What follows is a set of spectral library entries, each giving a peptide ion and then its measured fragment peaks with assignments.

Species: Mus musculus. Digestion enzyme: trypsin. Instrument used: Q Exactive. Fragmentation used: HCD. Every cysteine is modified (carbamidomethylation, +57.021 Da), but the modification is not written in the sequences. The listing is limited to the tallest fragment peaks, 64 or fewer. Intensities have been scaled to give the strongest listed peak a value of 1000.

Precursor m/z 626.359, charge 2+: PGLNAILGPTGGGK
91.566 | 113; 92.330 | 244
102.056 | 105; 104.054 | 181
104.527 | 101; 115.051 | 115 = GG internal
120.082 | 460; 129.103 | 718 = y1-H2O
136.076 | 730; 147.113 | 189 = y1
151.774 | 125; 154.122 | 121
155.082 | 995 = b2; 157.098 | 151
157.134 | 127; 169.652 | 121
171.150 | 707; 187.109 | 165 = y2-NH3
199.145 | 164; 201.122 | 156
215.139 | 125; 261.156 | 272 = y3
268.167 | 133 = b3; 270.182 | 418
278.236 | 134; 365.185 | 142 = b4-NH3
382.213 | 197 = b4; 408.224 | 133
436.221 | 246 = b5-NH3; 453.249 | 196 = b5
573.298 | 1000 = y7; 615.300 | 155
672.318 | 425; 686.387 | 894 = y8
799.459 | 260 = y9; 835.377 | 481
984.534 | 194 = y11; 1023.080 | 168
1054.438 | 469; 1227.590 | 155
Match confidence: 0.99